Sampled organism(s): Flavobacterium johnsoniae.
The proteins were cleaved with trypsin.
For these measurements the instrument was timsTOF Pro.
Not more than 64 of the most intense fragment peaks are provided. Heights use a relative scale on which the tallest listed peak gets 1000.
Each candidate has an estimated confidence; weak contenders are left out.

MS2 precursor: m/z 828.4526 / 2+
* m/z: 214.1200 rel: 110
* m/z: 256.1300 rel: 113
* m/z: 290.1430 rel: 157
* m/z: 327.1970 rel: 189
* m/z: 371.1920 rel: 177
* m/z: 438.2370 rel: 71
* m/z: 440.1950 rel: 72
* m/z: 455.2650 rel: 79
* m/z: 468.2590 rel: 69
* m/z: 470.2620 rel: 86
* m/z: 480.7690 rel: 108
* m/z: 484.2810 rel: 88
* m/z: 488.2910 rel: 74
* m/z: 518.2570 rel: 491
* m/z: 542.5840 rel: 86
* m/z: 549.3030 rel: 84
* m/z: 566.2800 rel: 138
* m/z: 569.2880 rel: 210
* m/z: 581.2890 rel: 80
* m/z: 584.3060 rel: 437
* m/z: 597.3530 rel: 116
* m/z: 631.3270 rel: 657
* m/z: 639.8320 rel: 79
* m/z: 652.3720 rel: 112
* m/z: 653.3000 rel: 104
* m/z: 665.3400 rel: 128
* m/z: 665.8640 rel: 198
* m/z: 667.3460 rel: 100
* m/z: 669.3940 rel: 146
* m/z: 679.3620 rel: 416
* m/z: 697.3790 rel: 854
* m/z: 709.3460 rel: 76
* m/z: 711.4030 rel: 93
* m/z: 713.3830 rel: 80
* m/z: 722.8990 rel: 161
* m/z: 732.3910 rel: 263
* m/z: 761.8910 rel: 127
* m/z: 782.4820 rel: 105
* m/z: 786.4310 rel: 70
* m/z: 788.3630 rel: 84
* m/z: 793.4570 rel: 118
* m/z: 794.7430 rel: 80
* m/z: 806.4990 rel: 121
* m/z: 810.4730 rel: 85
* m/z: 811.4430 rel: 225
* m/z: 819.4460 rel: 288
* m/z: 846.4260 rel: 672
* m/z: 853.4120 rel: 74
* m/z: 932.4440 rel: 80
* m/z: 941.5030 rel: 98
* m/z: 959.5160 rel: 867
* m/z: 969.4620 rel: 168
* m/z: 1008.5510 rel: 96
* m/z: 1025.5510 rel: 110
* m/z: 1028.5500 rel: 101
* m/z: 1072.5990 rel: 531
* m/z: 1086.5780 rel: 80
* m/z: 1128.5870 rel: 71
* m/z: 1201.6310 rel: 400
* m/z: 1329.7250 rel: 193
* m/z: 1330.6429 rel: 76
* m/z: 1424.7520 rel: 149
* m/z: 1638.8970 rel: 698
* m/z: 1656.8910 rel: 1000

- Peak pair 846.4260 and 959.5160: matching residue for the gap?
  Gap 113.0900: leucine or isoleucine (L/I), residue mass 113.0841.

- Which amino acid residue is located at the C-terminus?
  It is arginine (R).

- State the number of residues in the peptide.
  It has 14 residues.

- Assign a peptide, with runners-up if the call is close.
  VNLQEILNTLEVDR
Chance of being right: 99%
Other possibilities: none

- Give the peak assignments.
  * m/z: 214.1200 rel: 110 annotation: b2
* m/z: 256.1300 rel: 113 annotation: ?
* m/z: 290.1430 rel: 157 annotation: y2
* m/z: 327.1970 rel: 189 annotation: b3
* m/z: 371.1920 rel: 177 annotation: LQE internal
* m/z: 438.2370 rel: 71 annotation: b4-NH3
* m/z: 440.1950 rel: 72 annotation: ?
* m/z: 455.2650 rel: 79 annotation: b4
* m/z: 468.2590 rel: 69 annotation: ?
* m/z: 470.2620 rel: 86 annotation: EILN internal
* m/z: 480.7690 rel: 108 annotation: ?
* m/z: 484.2810 rel: 88 annotation: ?
* m/z: 488.2910 rel: 74 annotation: ?
* m/z: 518.2570 rel: 491 annotation: y4
* m/z: 542.5840 rel: 86 annotation: ?
* m/z: 549.3030 rel: 84 annotation: ?
* m/z: 566.2800 rel: 138 annotation: ?
* m/z: 569.2880 rel: 210 annotation: ?
* m/z: 581.2890 rel: 80 annotation: ?
* m/z: 584.3060 rel: 437 annotation: b5
* m/z: 597.3530 rel: 116 annotation: ?
* m/z: 631.3270 rel: 657 annotation: ?
* m/z: 639.8320 rel: 79 annotation: ?
* m/z: 652.3720 rel: 112 annotation: ?
* m/z: 653.3000 rel: 104 annotation: ?
* m/z: 665.3400 rel: 128 annotation: ?
* m/z: 665.8640 rel: 198 annotation: ?
* m/z: 667.3460 rel: 100 annotation: ?
* m/z: 669.3940 rel: 146 annotation: a6
* m/z: 679.3620 rel: 416 annotation: ?
* m/z: 697.3790 rel: 854 annotation: b6
* m/z: 709.3460 rel: 76 annotation: ?
* m/z: 711.4030 rel: 93 annotation: ?
* m/z: 713.3830 rel: 80 annotation: y12-NH3++
* m/z: 722.8990 rel: 161 annotation: ?
* m/z: 732.3910 rel: 263 annotation: y6
* m/z: 761.8910 rel: 127 annotation: ?
* m/z: 782.4820 rel: 105 annotation: a7
* m/z: 786.4310 rel: 70 annotation: ?
* m/z: 788.3630 rel: 84 annotation: ?
* m/z: 793.4570 rel: 118 annotation: b7-NH3
* m/z: 794.7430 rel: 80 annotation: ?
* m/z: 806.4990 rel: 121 annotation: ?
* m/z: 810.4730 rel: 85 annotation: b7
* m/z: 811.4430 rel: 225 annotation: ?
* m/z: 819.4460 rel: 288 annotation: parent-H2O++
* m/z: 846.4260 rel: 672 annotation: y7
* m/z: 853.4120 rel: 74 annotation: ?
* m/z: 932.4440 rel: 80 annotation: ?
* m/z: 941.5030 rel: 98 annotation: y8-H2O
* m/z: 959.5160 rel: 867 annotation: y8
* m/z: 969.4620 rel: 168 annotation: ?
* m/z: 1008.5510 rel: 96 annotation: b9-NH3
* m/z: 1025.5510 rel: 110 annotation: b9
* m/z: 1028.5500 rel: 101 annotation: ?
* m/z: 1072.5990 rel: 531 annotation: y9
* m/z: 1086.5780 rel: 80 annotation: ?
* m/z: 1128.5870 rel: 71 annotation: ?
* m/z: 1201.6310 rel: 400 annotation: y10
* m/z: 1329.7250 rel: 193 annotation: y11
* m/z: 1330.6429 rel: 76 annotation: ?
* m/z: 1424.7520 rel: 149 annotation: y12-H2O
* m/z: 1638.8970 rel: 698 annotation: ?
* m/z: 1656.8910 rel: 1000 annotation: ?

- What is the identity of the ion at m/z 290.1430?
  The ion at m/z 290.1430 is y2, corresponding to the last 2 residues (DR), charge 1+.